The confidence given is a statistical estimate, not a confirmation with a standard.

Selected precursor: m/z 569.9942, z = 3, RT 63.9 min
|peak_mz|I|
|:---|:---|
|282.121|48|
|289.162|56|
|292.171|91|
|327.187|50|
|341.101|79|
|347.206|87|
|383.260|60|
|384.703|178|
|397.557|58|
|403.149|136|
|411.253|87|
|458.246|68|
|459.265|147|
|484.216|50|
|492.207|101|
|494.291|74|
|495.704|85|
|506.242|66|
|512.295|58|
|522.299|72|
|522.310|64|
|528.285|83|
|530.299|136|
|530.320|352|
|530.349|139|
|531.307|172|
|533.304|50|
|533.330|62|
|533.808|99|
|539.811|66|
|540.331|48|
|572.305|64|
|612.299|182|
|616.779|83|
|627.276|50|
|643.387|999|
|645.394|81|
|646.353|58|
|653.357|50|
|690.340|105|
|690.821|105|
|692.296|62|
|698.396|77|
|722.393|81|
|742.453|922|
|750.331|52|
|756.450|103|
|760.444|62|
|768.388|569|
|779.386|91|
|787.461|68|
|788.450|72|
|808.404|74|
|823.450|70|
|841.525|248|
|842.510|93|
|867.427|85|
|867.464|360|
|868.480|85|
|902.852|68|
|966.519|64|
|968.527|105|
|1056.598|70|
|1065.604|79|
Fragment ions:
289.16,y2 +NR
530.30,y4 +QL
643.39,y5 +L
742.45,y6 +V
841.53,y7 +V
411.25,b4
653.36,b6 +QN
768.39,b7 +D
867.46,b8 +V
966.52,b9 +V
1065.60,b10 +V
512.30,y4-H2O
522.30,b5-NH3
Rank 1: PLSLQNDVVVLQLNR, 99%
Mods: none | Formula: C75H130N22O23 | Share of listed intensity explained: 45% | Cleavages seen: 8 of 14 | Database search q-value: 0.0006 | From protein: Elastase, neutrophil expressed (ELANE, G3MWP1) | Taxon: Bos taurus | Observed mass: 1706.961 Da | Residues the ladder does not order: P1-L4, Q5-N6, Q12-L13, N14-R15

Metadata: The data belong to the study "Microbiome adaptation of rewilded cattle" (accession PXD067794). The biological material was derived from Bos taurus. The study examines the gut microbiome of a herd of rewilded cattle foraging on forest plants, grasses and seaweeds, using metagenomics, metaproteomics and plant DNA sequencing. Faecal samples from one collection period were analysed by metaproteomics to see which forages are digested and how microbial functions look. The sample: material: feces; setting: rewilded free-ranging herd, forest and coastal foraging; extract: microbial cell protein, in-gel tryptic digest. The digestion used trypsin. Acquired on timsTOF Pro.